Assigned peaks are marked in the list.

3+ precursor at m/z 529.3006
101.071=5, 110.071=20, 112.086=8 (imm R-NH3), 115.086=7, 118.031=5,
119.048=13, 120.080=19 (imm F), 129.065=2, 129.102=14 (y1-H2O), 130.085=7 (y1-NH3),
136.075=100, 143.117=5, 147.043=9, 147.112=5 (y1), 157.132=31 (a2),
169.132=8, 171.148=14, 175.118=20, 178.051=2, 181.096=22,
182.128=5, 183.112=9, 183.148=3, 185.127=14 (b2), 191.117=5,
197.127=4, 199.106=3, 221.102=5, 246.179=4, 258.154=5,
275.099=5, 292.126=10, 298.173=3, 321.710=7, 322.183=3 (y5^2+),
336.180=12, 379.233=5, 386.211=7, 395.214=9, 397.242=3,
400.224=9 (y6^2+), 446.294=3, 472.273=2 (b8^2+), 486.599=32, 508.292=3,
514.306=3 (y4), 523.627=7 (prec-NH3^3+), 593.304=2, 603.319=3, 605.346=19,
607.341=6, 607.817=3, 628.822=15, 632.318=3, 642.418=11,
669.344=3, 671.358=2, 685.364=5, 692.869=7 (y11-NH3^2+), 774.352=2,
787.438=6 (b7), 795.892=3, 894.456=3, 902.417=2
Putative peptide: ALAFRLDREPNRK (0.90)
Chemical formula: C69H116N24O19
Monoisotopic mass: 1584.8849 Da
Explained intensity: 23%
Neutral mass: 1584.880 Da

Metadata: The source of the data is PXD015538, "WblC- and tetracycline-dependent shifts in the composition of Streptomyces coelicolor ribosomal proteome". Biological source: Streptomyces coelicolor A3(2). YEME cultures treated with 0.25 µg/ml tetracycline for 2 h; 70S ribosomes purified by sucrose gradient, urea denatured, reduced, alkylated, trypsin digested, C18 cleaned; nanoLC C18 100 min gradient, Q Exactive HCD, label-free quantification in MaxQuant. Sample details: strain: A3(2); material: 70S ribosome fraction; genotype: wblC deletion mutant; treatment: tetracycline; dose: 0.25 µg/ml; time: 2 h. Proteins were digested with trypsin. Instrument and fragmentation method: Q Exactive, HCD.